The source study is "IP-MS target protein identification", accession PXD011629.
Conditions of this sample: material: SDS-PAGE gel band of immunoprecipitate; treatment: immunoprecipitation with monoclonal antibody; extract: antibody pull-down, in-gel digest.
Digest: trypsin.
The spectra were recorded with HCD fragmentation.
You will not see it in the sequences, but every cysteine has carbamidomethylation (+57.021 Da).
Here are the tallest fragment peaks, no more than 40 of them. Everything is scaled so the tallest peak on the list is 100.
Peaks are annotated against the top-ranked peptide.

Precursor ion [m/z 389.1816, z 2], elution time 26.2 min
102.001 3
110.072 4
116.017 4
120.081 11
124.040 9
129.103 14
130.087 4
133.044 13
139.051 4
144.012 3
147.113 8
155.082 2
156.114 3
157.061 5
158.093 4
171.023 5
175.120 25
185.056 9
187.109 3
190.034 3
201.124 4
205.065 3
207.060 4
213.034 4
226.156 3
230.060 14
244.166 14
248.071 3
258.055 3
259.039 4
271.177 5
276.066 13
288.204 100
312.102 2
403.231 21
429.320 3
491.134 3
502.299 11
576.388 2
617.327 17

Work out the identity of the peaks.
y1 at 175.120; y2 at 288.204; y3 at 403.231; y1-NH3 at 158.093; y2-NH3 at 271.177

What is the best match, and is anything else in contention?
(+42.01)-MSGGDLR
Assignment confidence: high

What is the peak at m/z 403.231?
Ion y3 is the peak at m/z 403.231: the last 3 residues (DLR), charge 1+.

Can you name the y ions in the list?
y1, y2 and y3.

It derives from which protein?
Taperin (tprn, A0A8M2BCS9, Danio rerio), residues 1 to 7.

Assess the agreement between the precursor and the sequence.
The error is -0.1 ppm relative to the theoretical m/z of 389.1816.